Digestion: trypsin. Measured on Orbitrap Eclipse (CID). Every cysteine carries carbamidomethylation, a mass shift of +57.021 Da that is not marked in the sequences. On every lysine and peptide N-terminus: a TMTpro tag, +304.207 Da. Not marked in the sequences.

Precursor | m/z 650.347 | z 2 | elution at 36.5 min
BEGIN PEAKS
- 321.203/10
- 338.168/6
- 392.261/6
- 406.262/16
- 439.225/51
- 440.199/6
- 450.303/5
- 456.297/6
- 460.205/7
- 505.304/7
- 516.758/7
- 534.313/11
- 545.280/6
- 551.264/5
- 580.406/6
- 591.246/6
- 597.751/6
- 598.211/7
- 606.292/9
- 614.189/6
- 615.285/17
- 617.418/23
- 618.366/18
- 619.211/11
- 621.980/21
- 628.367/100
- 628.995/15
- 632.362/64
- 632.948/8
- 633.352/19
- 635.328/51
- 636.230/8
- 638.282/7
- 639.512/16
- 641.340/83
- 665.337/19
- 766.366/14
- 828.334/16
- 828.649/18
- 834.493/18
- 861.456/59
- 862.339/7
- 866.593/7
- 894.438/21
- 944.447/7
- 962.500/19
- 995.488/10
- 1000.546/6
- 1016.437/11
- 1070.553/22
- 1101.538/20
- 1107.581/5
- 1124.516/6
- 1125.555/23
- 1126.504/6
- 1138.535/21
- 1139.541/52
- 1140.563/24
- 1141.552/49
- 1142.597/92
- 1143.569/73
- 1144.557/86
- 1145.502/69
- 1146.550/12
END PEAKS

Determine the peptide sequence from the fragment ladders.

For the precursor at m/z 650.347 in charge state 2+, the neutral mass is 1298.679 Da.

From a start of water plus a proton (19.018), the y ions read from the C-terminal end:
y2 338.168: +319.150 = possibly R + Y
y3 439.225: +101.057 = T
y5 665.337: +226.112 = possibly E + P
y6 766.366: +101.029 = T
y7 894.438: +128.072 = Q
What remains between the final y ion and the whole peptide (MH+)? 405.25 = T with the terminal +304.21

b series, N-terminal end first, starting from the mass of a proton (1.007):
b1 406.262: +405.255 = T with the terminal +304.21
b2 534.313: +128.051 = Q
b 861.456: +327.143 = an unassigned stretch
b 962.500: +101.044 = T
b 1125.555: +163.055 = Y
The whole peptide (MH+ - H2O) lies 156.12 above the last b ion, matching R

These steps get as far as TQT<gap 226.112>TYR, leaving the gaps open.

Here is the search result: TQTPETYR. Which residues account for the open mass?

PE accounts for the 226.112 gap (calc. 226.095).
The whole peptide comes to 1298.679 Da, against 1298.679 measured.

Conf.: near certain
Assignments:
m/z 338.168: y2
m/z 406.262: b1
m/z 439.225: y3
m/z 534.313: b2
m/z 641.340: p-H2O(2+)
m/z 665.337: y5
m/z 766.366: y6
m/z 861.456: b5
m/z 894.438: y7
m/z 962.500: b6
m/z 1107.581: b7-H2O
m/z 1125.555: b7